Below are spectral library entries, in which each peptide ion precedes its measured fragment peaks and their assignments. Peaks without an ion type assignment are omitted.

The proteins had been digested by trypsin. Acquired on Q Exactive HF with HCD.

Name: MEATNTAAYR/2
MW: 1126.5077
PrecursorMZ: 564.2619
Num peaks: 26
136.076 596 immonium Y
145.097 71 internal AT-CO
158.092 62 y1-NH3
173.092 144 internal AT
175.119 402 y1
183.077 43 internal EA-H2O
201.088 44 internal EA
216.098 116 internal TN
233.096 999 a2
261.090 832 b2
321.157 70 y2-NH3
332.127 201 b3
338.183 121 y2
409.220 147 y3
480.257 271 y4
581.305 278 y5
677.333 43 y6-H2O
678.323 124 y6-NH3
695.347 417 y6
779.376 56 y7-NH3
796.396 485 y7
849.425 98 y8-H2O
850.407 114 y8-NH3
867.432 998 y8
978.464 72 y9-H2O
996.475 308 y9
P(correct): 99%

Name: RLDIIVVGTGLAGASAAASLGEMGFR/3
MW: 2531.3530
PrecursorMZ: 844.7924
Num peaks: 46
120.081 247 immonium F
131.081 83 internal GT-CO
141.066 90 internal GT-H2O
143.118 89 internal GL-CO
157.133 134 internal LA-CO
159.076 161 internal GT
171.112 90 internal GL
173.128 90 internal SL-CO
175.119 327 y1
185.129 124 internal LA
185.165 121 internal IV-CO
198.087 200 internal GTG-H2O
201.124 95 internal SL
212.103 116 internal ASA-H2O
213.160 150 internal IV
216.097 81 internal GTG
230.114 126 internal ASA
240.134 103 internal VGT-H2O
242.150 89 internal GLA
258.145 72 internal VGT
287.135 72 internal AGAS
322.188 91 y2
379.210 189 y3
385.219 134 b3
498.308 107 b4
503.807 232 b10-H2O^2
510.251 351 y4
604.871 70 b12^2
611.390 349 b5
639.290 198 y5
696.312 963 y6
710.457 834 b6
781.530 89 a7
809.526 678 b7
866.550 194 b8
896.429 791 y8
1024.615 999 b10
1038.504 763 y10
1137.702 294 b11
1196.574 491 y12
1208.741 231 b12
1265.758 116 b13
1306.618 77 y14-H2O
1324.632 370 y14
1336.783 80 b14
1395.671 170 y15
P(correct): 99%